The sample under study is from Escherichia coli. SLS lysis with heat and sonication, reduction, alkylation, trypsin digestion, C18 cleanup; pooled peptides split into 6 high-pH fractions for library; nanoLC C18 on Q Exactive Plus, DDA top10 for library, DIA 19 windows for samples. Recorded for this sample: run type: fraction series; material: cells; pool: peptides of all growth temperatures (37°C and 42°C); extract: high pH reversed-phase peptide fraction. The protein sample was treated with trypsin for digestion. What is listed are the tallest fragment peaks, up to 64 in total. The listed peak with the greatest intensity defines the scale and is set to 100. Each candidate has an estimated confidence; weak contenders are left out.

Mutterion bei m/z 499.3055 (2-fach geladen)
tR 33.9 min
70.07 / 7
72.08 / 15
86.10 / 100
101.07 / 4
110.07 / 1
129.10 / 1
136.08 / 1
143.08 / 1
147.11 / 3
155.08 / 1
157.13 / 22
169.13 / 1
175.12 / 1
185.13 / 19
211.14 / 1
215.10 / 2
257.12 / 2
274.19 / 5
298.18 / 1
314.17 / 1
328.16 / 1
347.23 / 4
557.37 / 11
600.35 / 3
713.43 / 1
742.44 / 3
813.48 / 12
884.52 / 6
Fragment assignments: 70.07 -> imm. P, 86.10 -> imm. L/I, 101.07 -> imm. Q, 129.10 -> y1-H2O, 143.08 -> internal AA, 147.11 -> y1, 157.13 -> a2, 185.13 -> b2, 211.14 -> internal PL, 257.12 -> internal AGQ, 298.18 -> internal PLS, 328.16 -> internal AAGQ, 347.23 -> y3, 557.37 -> y5, 742.44 -> y7, 813.48 -> y8, 884.52 -> y9
Proposed peptide: IAAGQPLSIK 0.99
Modified residues: none
Precursor error: -0.3 ppm
Bonds covered: 6 of 9
From protein: Biotin carboxylase (accC, Q8X9B6)
Protein positions: 315-324
Protein's organism: Escherichia coli